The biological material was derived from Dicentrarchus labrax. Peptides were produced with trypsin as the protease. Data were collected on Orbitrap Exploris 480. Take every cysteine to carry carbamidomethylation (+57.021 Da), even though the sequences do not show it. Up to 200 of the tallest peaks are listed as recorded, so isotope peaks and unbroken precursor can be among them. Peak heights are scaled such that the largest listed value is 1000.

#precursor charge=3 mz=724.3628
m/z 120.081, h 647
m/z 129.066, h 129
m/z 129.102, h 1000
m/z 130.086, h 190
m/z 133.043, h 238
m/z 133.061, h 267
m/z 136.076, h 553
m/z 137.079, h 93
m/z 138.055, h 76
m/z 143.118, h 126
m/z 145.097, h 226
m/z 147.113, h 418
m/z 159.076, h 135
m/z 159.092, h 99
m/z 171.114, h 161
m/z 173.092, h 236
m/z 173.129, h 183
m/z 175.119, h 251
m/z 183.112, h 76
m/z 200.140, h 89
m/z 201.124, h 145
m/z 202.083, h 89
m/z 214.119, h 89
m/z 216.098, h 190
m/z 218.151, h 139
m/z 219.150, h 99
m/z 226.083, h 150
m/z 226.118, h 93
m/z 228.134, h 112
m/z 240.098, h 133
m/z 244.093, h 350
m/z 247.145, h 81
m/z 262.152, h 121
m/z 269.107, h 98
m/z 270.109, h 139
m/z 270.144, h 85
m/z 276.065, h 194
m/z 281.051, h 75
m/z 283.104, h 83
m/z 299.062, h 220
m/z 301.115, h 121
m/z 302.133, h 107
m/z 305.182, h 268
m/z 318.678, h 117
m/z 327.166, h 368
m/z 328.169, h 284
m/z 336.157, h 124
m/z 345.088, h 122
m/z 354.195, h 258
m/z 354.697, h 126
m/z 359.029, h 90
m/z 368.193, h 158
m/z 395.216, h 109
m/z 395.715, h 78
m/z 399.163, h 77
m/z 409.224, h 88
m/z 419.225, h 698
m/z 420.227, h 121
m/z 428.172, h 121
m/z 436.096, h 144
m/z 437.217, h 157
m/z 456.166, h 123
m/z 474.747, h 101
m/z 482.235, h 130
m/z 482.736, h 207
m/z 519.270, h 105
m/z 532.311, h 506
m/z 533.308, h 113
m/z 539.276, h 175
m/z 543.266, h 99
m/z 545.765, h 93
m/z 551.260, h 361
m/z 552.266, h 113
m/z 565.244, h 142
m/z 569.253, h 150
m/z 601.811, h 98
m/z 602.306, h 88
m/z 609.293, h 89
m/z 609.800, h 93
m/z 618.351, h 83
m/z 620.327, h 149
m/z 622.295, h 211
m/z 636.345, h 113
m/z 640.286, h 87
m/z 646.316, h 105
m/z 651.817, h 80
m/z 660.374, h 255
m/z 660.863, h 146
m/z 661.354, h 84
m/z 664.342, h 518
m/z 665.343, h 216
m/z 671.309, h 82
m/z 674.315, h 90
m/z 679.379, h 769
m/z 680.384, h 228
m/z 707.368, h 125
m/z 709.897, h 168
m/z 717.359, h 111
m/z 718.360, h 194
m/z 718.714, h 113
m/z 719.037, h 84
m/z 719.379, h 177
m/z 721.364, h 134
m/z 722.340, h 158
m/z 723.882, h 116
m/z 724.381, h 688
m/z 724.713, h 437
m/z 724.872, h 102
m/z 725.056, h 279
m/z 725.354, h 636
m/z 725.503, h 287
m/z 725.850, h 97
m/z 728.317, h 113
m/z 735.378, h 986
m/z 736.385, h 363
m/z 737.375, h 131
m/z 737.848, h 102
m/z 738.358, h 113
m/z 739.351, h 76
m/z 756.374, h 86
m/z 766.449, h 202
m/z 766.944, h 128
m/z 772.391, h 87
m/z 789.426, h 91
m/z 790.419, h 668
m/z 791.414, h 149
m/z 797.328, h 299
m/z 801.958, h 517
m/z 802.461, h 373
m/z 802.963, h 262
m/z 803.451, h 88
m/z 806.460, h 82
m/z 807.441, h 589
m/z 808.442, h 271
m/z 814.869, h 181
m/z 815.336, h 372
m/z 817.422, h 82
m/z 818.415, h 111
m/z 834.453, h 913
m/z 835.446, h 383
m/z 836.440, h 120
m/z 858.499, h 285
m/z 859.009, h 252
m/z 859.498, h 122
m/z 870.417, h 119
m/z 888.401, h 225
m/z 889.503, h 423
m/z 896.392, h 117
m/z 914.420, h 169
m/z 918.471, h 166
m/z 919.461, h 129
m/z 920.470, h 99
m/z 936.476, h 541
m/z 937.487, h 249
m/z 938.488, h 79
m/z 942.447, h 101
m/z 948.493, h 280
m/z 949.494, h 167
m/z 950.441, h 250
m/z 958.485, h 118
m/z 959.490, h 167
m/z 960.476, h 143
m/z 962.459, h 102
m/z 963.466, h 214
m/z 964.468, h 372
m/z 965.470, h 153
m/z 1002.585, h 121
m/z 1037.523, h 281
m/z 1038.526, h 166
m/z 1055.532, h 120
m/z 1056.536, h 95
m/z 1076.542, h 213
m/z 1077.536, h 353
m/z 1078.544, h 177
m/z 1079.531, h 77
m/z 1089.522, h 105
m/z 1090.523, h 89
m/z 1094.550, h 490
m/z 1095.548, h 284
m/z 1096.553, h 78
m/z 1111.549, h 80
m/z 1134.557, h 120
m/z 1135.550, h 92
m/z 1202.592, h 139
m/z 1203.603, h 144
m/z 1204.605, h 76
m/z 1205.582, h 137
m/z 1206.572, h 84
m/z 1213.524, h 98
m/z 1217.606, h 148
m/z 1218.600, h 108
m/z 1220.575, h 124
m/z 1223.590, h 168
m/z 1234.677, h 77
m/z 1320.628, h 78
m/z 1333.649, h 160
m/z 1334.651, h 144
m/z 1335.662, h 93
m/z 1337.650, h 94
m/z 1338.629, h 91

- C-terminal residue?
  Lysine, i.e. K.

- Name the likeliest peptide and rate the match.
  * LGEHNIAVNEGTEQFINSAK 99%

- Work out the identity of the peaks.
  y1 147.113; y2 218.151; y3 305.182; y4 419.225; y5 532.311; y6 679.379; y7 807.441; y8 936.476; y9 1037.523; y9++ 519.270; y10 1094.550; y11 1223.590; y12 1337.650; b2 171.114; b4 437.217; b5 551.260; b6 664.342; b7 735.378; b7++ 368.193; b8 834.453; b9 948.493; b9++ 474.747; b10 1077.536; b10++ 539.276; b11 1134.557; y1-H2O 129.102; y1-NH3 130.086; y2-H2O 200.140; y2-NH3 201.124; y7-H2O 789.426; y7-NH3 790.419; y7-H2O++ 395.216; y8-H2O 918.471; y8-NH3 919.461; y10-H2O 1076.542; y11-H2O 1205.582; y12-NH3 1320.628; b7-H2O 717.359; b8-NH3 817.422; b12-H2O 1217.606; b12-H2O++ 609.293; b12-NH3++ 609.800; b13-NH3++ 674.315; b14-H2O++ 737.848; a2 143.118; a6 636.345; p-H2O+++ 718.360; int. GT 159.076; int. NS 202.083; int. VN 214.119; int. NE-CO 216.098; int. NE-H2O 226.083; int. NI 228.134; int. NE 244.093; int. NEG-H2O 283.104; int. NEG 301.115; imm(F) 120.081; y7-H2O++ 13C 395.715; y4 13C 420.227; b5 13C 552.266; b6 13C 665.343; y6 13C 680.384; b7 13C 736.385; y7 13C 808.442; y8-NH3 13C 920.470; y8 13C 937.487; y8 13C2 938.488; b9 13C 949.494; y9 13C 1038.526; b10 13C 1078.544; y10 13C 1095.548; y10 13C2 1096.553; b12-H2O 13C 1218.600

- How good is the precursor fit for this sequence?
  m/z calculated: 724.3624. Resulting error: +0.5 ppm.

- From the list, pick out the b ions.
  b2, b4, b5, b6, b7, b8, b9, b10 and b11.

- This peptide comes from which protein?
  trypsin (LOC127366573, A0A8C4F9G2), residues 74 to 93 (shared; other genes: 1).

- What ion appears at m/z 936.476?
  Ion: y8. m/z: 936.476. Corresponds to the last 8 residues (EQFINSAK), charge 1+.